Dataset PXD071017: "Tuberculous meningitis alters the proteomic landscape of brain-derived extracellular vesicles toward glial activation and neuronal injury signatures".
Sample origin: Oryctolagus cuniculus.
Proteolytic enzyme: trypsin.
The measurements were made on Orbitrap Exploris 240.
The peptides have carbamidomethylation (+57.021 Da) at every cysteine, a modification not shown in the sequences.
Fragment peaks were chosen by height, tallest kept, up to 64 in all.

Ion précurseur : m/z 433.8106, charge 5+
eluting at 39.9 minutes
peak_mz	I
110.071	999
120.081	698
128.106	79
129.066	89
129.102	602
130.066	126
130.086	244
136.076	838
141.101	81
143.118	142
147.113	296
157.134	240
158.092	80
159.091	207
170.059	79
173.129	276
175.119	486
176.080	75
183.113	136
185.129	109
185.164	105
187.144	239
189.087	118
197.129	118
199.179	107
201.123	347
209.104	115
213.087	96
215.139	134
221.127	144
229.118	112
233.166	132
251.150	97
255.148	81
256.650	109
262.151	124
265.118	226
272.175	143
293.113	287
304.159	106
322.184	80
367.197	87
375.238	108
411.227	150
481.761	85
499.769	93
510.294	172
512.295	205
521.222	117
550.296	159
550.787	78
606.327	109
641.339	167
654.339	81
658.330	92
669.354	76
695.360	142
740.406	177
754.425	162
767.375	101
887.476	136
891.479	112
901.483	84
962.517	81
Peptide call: YEIDLDTSEHAHLEHISR [99%]
PTMs: none
Molecular formula: C93H141N27O33
Calculated mass: 2164.0185 Da
Precursor mass error: -0.9 ppm
Matched intensity: 39%
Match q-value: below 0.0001
Species: Oryctolagus cuniculus
Neutral mass: 2164.017 Da
Stretches of unproven order: Y1-E2, I3-D4, L5-T7, S8-E9
Fragment annotation:
175.119 → y1
262.151 → y2
375.238 → y3
512.295 → y4
256.650 → y4++
641.339 → y5
754.425 → y6
891.479 → y7
962.517 → y8
481.761 → y8++
550.296 → y9++
367.197 → y9+++
658.330 → y11++
293.113 → b2
521.222 → b4
158.092 → y1-NH3
265.118 → a2
110.071 → immonium H
136.076 → immonium Y